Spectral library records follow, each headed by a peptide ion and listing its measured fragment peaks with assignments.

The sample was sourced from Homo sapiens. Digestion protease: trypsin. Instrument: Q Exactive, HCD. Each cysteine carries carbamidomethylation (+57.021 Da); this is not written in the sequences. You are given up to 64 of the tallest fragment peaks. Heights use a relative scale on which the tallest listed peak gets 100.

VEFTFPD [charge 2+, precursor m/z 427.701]
101.071 4
102.055 6 imm E
103.054 3
110.071 12
111.044 4
112.087 4
115.087 3
120.081 70 imm F
123.116 3
129.102 15
130.065 3
130.086 8
133.086 11
136.076 13
140.143 5
143.117 5
144.080 4
147.113 7
156.075 3
157.133 4
158.092 2
159.091 4
171.112 2
173.128 3
175.119 17
183.112 3
183.148 2
185.128 4
185.165 3
187.144 4
197.127 5
199.180 4
201.123 23 a2
202.107 3
213.086 5 y2-H2O
219.149 5
221.128 4 int(FT-CO)
229.117 37 b2
231.096 100 y2
233.165 3
238.629 4
247.143 4
249.123 14 int(FT)
259.107 5 int(EF-H2O)
260.195 2
277.118 4 int(EF)
288.202 4
303.169 5
330.180 5
331.164 8
342.145 7
348.192 2 a3
359.240 2
360.154 10 y3-H2O
376.185 9 b3
378.168 11 y3
410.203 3
411.229 3
418.256 2
459.222 15 b4-H2O
477.231 6 b4
507.222 5
510.267 3
600.338 2
Match confidence: 85%